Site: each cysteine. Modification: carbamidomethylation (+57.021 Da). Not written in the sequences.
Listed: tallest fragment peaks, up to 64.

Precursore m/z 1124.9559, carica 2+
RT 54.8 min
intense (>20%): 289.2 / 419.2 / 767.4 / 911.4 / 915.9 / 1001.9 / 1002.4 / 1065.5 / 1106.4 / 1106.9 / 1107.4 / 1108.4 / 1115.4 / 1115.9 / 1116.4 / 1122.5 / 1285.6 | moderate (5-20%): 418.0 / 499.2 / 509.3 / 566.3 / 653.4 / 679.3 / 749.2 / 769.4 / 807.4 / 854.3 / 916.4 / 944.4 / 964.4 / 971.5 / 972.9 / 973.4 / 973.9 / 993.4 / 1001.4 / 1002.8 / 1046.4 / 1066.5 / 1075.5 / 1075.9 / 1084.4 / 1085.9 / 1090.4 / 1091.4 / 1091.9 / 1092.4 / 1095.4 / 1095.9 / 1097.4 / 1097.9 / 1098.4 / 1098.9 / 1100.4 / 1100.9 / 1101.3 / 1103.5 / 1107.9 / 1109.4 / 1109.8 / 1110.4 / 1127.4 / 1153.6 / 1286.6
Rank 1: [Carbamyl]-NM[Oxidation]GGPYGGGNYGPGGSGGSGGYGGR (0.60)
Precursor neutral mass: 2247.897 Da
What each peak is: y_3 289.2 | y_5 509.3 | y_6 566.3 | y_7 653.4 | y_9 767.4 | y_10 854.3 | y_11 911.4 | y_13 1065.5 | y_14 1122.5 | y_15 1285.6 | y_21++ 915.9 | y_22++ 944.4 | y_24++ 1046.4 | b_4 419.2 | b_6 679.3 | b_10 964.4 | b_11 1127.4 | b_5-NH3 499.2 | p-H2O++ 1115.9 | y_13 M+1 1066.5 | y_15 M+1 1286.6

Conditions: Source species: Homo sapiens. Digested with trypsin. Instrument used: Orbitrap Fusion Lumos. Fragmentation used: HCD. The fragment scans are low resolution (about ±0.5 m/z).